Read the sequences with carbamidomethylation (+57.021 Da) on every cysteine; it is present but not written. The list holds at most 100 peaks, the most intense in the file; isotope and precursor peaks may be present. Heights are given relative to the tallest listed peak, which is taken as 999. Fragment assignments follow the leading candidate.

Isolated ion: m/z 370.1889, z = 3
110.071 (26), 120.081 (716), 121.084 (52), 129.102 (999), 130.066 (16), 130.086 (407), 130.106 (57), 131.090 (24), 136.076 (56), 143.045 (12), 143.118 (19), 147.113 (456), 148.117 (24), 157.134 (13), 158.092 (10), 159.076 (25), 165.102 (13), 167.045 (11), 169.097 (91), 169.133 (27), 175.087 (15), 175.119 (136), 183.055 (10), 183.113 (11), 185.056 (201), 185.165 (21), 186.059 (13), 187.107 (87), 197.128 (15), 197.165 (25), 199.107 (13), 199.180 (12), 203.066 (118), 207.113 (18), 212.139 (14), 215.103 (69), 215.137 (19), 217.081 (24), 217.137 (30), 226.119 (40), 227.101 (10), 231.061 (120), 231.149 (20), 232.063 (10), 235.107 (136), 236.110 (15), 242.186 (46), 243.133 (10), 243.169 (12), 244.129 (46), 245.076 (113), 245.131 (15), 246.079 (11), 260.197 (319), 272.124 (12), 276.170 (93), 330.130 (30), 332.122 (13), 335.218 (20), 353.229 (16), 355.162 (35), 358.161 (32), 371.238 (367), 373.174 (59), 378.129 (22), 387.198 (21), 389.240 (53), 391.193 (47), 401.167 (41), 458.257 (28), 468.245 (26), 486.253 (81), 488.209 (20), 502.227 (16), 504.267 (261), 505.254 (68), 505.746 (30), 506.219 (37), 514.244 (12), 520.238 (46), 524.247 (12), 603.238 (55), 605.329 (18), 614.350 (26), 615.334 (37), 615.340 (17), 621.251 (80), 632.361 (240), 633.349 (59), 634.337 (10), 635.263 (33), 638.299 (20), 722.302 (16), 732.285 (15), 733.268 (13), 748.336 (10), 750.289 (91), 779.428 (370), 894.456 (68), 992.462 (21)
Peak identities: 120.081: imm. F; 121.084: imm. F iso1; 129.102: y1-H2O; 130.086: y1-NH3; 130.106: y1-H2O iso1; 131.090: y1-NH3 iso1; 147.113: y1; 148.117: y1 iso1; 187.107: a2; 203.066: DD-CO internal; 215.103: b2; 215.137: EL-CO internal; 217.081: DE-CO internal; 231.061: DD internal; 232.063: DD internal iso1; 242.186: y2-H2O; 243.133: EL internal; 243.169: y2-NH3; 244.129: KD internal; 245.076: DE internal; 245.131: KD internal iso1; 246.079: DE internal iso1; 260.197: y2; 276.170: FK internal; 330.130: b3; 355.162: KDE-H2O internal; 358.161: DEL internal; 373.174: KDE internal; 378.129: DDF internal; 389.240: y3; 486.253: y4-H2O; 504.267: y4; 520.238: FKDE internal; 614.350: y5-H2O; 615.334: y5-NH3; 632.361: y5; 779.428: y6; 894.456: y7; 992.462: y8-NH3
Possible peptides: {"VDDFKDELK": "confident, 99%"}
Modifications: none; Mass error: +0.1 ppm; Intensity explained: 69%; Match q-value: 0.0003; Protein: Prefoldin subunit 4 (LOC126910662, A0A2H1VXB2); Species: Spodoptera frugiperda; Order not fixed by the main ion series: V1-D2

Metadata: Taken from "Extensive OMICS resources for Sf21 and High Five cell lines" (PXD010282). Species listed for the study: Spodoptera frugiperda and Trichoplusia ni. The sample: strain: Sf21; material: cells; extract: tryptic peptides, high pH reversed-phase prefractionated; method: MaxQuant Andromeda peak list, HCD FTMS. Proteolysis: trypsin. Fragments with a clear isotope pattern were recalculated as singly charged ions.